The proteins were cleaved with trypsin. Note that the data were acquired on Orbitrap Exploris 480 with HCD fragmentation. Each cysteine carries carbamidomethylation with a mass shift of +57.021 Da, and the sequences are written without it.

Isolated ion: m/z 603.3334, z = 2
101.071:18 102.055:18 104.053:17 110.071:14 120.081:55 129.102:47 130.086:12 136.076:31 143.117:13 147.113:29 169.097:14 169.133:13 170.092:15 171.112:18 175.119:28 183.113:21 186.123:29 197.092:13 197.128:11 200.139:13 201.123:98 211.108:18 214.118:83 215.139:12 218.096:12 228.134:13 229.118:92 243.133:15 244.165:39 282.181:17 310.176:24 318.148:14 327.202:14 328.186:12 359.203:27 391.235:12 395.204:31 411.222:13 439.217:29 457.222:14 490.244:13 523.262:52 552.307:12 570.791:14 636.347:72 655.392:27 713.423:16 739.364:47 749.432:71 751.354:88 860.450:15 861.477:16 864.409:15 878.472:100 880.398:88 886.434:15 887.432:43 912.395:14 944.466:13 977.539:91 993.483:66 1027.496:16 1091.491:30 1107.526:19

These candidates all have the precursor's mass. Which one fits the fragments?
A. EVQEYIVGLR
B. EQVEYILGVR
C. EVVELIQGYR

(C)

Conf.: probable, 90%
Peaks accounted for:
101.071: imm(Q)
102.055: a1
136.076: imm(Y)
175.119: y1
201.123: a2
211.108: b2-H2O
215.139: int. EL-CO
229.118: b2
243.133: int. EL
310.176: b3-H2O
328.186: b3
395.204: y3
439.217: b4-H2O
523.262: y4
552.307: b5-H2O
636.347: y5
749.432: y6
878.472: y7
977.539: y8
Probably co-isolated: VNLEFNMPSR, 2+, precursor 603.80. Ions: b2 214.118, b3 327.202, y3 359.203, y4 490.244, y6 751.354, y7 880.398, y8 993.483, y9 1107.526